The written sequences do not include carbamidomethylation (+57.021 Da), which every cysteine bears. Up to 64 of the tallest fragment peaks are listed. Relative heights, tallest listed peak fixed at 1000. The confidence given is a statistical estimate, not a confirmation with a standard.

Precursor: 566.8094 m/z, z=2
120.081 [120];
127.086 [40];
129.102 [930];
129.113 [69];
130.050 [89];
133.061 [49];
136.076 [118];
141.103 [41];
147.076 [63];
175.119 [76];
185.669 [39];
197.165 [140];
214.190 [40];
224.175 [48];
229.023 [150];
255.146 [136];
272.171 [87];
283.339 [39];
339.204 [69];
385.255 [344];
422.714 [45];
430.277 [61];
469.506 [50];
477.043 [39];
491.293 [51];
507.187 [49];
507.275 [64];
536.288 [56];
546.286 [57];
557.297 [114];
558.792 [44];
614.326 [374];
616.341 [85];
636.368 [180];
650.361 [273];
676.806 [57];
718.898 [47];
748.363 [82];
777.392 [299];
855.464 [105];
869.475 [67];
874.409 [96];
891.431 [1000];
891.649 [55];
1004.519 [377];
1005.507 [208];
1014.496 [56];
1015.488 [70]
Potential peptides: {"KINYGGDIPR": "99%"}
PTMs: none | Precursor mass error: +0.5 ppm | Explained intensity: 48% | Bond coverage: 7 of 9 | Source protein: SEC14-like protein 2 (SEC14L2, O76054) | Location: 257-266 | Taxon: Homo sapiens | Observed mass: 1131.604 Da
Fragment assignments:
129.11 immonium R
136.08 immonium Y
175.12 y1+
214.19 a2+
224.18 b2-H2O+
255.15 y2-NH3+
272.17 y2+
339.20 b3-NH3+
385.26 y3+
422.71 b8-NH3++
614.33 y6+
748.36 b7+
777.39 y7+
874.41 y8-NH3+
891.43 y8+
1004.52 y9+

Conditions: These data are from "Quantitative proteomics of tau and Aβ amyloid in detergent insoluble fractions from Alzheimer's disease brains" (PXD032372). Sample source (organism): Homo sapiens. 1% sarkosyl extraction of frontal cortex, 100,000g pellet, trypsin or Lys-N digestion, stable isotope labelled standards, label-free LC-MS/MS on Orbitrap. Recorded for this sample: material: frontal cortex; clinical group: Alzheimer's disease. Proteins were proteolysed with Lys-N. Instrument used: Orbitrap Eclipse. Fragmentation used: HCD.